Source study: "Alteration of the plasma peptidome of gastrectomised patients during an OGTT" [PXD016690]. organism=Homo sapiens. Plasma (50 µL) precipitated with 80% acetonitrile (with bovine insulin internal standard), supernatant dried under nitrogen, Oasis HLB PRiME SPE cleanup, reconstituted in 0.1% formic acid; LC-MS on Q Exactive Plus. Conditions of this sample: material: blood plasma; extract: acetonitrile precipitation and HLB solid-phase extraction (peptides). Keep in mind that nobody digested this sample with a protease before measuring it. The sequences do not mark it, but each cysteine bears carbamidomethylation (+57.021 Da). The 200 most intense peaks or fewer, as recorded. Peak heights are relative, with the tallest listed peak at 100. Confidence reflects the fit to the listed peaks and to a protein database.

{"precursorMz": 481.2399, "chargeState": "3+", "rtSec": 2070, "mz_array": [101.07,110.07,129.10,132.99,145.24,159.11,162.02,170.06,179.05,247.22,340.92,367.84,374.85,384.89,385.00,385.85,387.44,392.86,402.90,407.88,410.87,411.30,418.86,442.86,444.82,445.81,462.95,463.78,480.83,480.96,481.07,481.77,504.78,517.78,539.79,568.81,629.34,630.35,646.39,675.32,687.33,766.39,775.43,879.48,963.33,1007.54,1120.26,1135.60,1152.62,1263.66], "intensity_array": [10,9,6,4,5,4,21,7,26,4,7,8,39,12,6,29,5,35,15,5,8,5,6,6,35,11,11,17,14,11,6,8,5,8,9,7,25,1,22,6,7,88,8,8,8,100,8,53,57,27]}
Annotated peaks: 179.05 y1 +C, 629.34 b5, 766.39 b6 +H, 879.48 b7 +I, 1007.54 b8 +Q, 539.79 b9++ +A, 1135.60 b10 +G, 1263.66 b11 +Q, 101.07 imm Q, 110.07 imm H, 630.35 b5 iso1
Proposed peptides:
#1 MREIVHIQAGQC [low]
#2 MREIVHLQAGQC [low]
Mass alone cannot separate the I and L versions.
Observed mass: 1440.698 Da